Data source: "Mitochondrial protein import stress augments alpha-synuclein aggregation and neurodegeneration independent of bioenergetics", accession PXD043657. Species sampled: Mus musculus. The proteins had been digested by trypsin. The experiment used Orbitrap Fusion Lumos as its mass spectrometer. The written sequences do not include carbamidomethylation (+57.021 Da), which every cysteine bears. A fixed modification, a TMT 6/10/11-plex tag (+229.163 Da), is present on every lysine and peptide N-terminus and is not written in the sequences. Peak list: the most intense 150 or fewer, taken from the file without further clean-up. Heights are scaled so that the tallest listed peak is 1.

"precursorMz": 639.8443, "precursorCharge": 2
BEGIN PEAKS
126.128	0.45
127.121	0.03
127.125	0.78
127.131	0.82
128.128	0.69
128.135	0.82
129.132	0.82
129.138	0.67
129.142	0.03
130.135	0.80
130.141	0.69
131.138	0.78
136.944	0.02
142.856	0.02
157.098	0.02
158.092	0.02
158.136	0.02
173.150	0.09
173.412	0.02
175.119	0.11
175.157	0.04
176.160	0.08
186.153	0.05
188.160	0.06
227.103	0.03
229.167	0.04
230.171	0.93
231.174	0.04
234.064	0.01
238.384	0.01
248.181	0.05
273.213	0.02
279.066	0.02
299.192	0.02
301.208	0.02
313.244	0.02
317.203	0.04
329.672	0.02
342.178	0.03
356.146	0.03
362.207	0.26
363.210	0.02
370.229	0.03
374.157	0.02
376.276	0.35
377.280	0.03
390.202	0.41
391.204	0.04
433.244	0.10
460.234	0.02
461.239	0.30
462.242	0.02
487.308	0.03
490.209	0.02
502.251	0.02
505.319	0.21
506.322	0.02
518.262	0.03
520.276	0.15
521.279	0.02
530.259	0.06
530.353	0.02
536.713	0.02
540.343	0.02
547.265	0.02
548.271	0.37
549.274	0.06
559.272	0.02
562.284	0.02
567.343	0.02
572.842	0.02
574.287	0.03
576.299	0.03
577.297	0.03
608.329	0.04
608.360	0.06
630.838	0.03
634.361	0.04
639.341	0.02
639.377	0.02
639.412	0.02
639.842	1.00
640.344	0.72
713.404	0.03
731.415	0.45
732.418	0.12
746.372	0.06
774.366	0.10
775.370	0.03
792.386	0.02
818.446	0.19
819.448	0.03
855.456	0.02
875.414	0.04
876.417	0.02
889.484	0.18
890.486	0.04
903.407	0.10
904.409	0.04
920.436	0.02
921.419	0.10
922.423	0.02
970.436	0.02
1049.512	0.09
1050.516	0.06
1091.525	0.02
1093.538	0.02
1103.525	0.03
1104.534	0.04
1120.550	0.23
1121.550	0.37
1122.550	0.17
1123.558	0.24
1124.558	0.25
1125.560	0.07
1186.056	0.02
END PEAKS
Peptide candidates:
1. CASPEEK, very strong
Chemical formula: C48[13C]8H93N11[15N]2O18S
Mass error: +3.8 ppm
Explained intensity: 82%
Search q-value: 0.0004
Protein: Microtubule-associated protein 1B (Map1b, P14873)
Termini: one end was not made by the enzyme
Residues the ladder does not order: none
Interpreted peaks: precursor^2 at 639.842, tag ion at 230.171, tag reporter at 129.132, tag reporter at 127.131, tag reporter at 128.135, tag reporter at 130.135, tag reporter at 127.125, tag reporter at 131.138, precursor^2 13C at 640.344, tag reporter at 130.141, tag reporter at 128.128, tag reporter at 129.138, y(4) at 731.415, tag reporter at 126.128, b(1) at 390.202, b(3) at 548.271, y(1) at 376.276, b(2) at 461.239, a(1) at 362.207, y(2) at 505.319, y(5) at 818.446, y(6) at 889.484, a(3) at 520.276, y(4) 13C at 732.418, a(2) at 433.244, b(6) at 903.407, b(5) at 774.366, b(3) 13C at 549.274, b(3)-18 at 530.259, a(5) at 746.372, tag ion 13C at 231.174, y(3) at 634.361, y(6) 13C at 890.486, a(6) at 875.414, b(6) 13C at 904.409, b(1) 13C at 391.204, y(1) 13C at 377.280, tag reporter at 129.142, int PE at 227.103, precursor-18^2 at 630.838, tag reporter at 127.121, b(5) 13C at 775.370, int PEE at 356.146, y(5) 13C at 819.448, y(2)-18 at 487.308, y(4)-18 at 713.404, a(1) 13C at 363.210, y(2) 13C at 506.322, a(6) 13C at 876.417, b(2) 13C at 462.242, a(3) 13C at 521.279